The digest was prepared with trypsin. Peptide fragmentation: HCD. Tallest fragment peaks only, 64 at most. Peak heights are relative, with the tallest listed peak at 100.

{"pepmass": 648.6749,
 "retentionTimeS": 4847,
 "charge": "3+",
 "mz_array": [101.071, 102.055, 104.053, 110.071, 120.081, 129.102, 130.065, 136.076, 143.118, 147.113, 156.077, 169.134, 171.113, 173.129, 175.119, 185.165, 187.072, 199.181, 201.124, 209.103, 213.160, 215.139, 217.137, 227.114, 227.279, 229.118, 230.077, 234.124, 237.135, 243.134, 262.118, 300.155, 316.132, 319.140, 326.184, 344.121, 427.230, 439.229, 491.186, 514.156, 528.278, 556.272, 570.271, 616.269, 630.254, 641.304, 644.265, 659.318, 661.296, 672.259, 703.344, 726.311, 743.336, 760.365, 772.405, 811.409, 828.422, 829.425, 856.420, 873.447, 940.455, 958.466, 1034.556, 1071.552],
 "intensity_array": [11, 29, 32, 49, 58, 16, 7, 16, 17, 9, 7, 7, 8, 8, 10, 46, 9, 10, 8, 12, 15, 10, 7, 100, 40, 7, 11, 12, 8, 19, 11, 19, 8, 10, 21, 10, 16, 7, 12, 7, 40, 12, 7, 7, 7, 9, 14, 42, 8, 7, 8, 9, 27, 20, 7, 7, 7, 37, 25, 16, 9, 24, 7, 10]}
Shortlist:
- VINDNFGIIEGLMTTVHA 90%
Precursor mass error: +10.6 ppm
Cleavages seen: 13 of 17
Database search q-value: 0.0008
Measured neutral mass: 1943.003 Da
Termini: one end was not made by the enzyme
Order not shown by the fragments: V1-I2, N3-N5, H17-A18
Annotation:
* 102.055 = immonium E
* 104.053 = immonium M
* 110.071 = immonium H
* 120.081 = immonium F
* 143.118 = int(GI-CO)
* 171.113 = int(GI)
* 173.129 = int(TV-CO)
* 185.165 = a(2)
* 187.072 = int(EG)
* 201.124 = int(TV)
* 209.103 = y(2)-H2O
* 213.160 = b(2)
* 215.139 = int(IE-CO)
* 227.114 = y(2)
* 230.077 = int(ND)
* 234.124 = int(NF-CO)
* 237.135 = int(VH)
* 243.134 = int(IE)
* 262.118 = int(NF)
* 300.155 = int(IEG)
* 319.140 = int(NFG)
* 326.184 = y(3)
* 344.121 = int(NDN)
* 427.230 = y(4)
* 439.229 = int(TTVH)
* 491.186 = int(NDNF)
* 528.278 = y(5)
* 556.272 = b(5)
* 641.304 = y(6)-H2O
* 659.318 = y(6)
* 703.344 = b(6)
* 743.336 = b(7)-NH3
* 760.365 = b(7)
* 772.405 = y(7)
* 811.409 = y(8)-H2O
* 829.425 = y(8)
* 856.420 = b(8)-NH3
* 873.447 = b(8)
* 940.455 = y(9)-H2O
* 958.466 = y(9)
* 1071.552 = y(10)